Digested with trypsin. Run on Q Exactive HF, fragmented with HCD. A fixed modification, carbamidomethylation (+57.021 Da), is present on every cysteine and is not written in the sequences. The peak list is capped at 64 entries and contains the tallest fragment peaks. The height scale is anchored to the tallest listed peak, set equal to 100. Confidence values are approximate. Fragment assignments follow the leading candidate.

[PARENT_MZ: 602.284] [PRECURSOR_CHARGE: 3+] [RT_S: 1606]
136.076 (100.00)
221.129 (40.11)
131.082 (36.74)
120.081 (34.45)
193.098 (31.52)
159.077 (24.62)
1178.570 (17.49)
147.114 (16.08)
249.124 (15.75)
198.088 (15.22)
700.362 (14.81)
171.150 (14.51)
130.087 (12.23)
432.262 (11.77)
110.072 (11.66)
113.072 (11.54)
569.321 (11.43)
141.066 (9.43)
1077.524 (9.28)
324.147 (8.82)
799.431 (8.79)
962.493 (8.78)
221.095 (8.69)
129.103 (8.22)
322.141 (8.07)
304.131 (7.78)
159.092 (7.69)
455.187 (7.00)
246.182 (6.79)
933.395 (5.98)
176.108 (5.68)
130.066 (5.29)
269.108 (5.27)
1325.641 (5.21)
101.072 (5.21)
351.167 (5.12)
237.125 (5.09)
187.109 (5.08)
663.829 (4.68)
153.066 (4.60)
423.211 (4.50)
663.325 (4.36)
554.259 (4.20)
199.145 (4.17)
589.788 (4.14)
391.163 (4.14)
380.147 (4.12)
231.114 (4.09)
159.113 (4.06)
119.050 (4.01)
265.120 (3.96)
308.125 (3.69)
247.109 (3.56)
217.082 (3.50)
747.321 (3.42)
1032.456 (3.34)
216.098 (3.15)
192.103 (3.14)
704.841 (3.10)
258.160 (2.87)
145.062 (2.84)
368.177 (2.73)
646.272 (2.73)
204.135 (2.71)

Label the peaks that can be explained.
H immonium 110.072, F immonium 120.081, y1-H2O 129.103, y1-NH3 130.087, a2 131.082, Y immonium 136.076, b2-H2O 141.066, int. SG 145.062, y1 147.114, b2 159.077, W immonium 159.092, int. GY-CO 193.098, b3-H2O 198.088, b3 216.098, int. TS(fo) 217.082, int. GY 221.095, int. TF-CO 221.129, int. TF-H2O 231.114, int. YT-CO 237.125, y2 246.182, int. YT-H2O 247.109, int. TF 249.124, int. YT 265.120, int. MH 269.108, int. GYT-H2O 304.131, int. SGY 308.125, int. GYT 322.141, int. HW 324.147, int. VMH 368.177, int. TS(fo)Y 380.147, y3 432.262, int. MHW 455.187, int. VMHW 554.259, y4 569.321, y9²⁺ 589.788, y10²⁺ 663.325, y10²⁺ iso1 663.829, y5 700.362, y11-H2O²⁺ 704.841, y6 799.431, y7 962.493, y8 1077.524, y9 1178.570, y10 1325.641

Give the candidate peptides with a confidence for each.
* ASGYTFTS(fo)YVMHWVK [0.90]

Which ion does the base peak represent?
The signal at m/z 136.076 corresponds to Y immonium, namely the immonium ion of tyrosine.

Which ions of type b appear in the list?
b2 and b3.

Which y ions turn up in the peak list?
y1, y2, y3, y4, y5, y6, y7, y8, y9 and y10.

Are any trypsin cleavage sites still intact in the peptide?
Count: 0.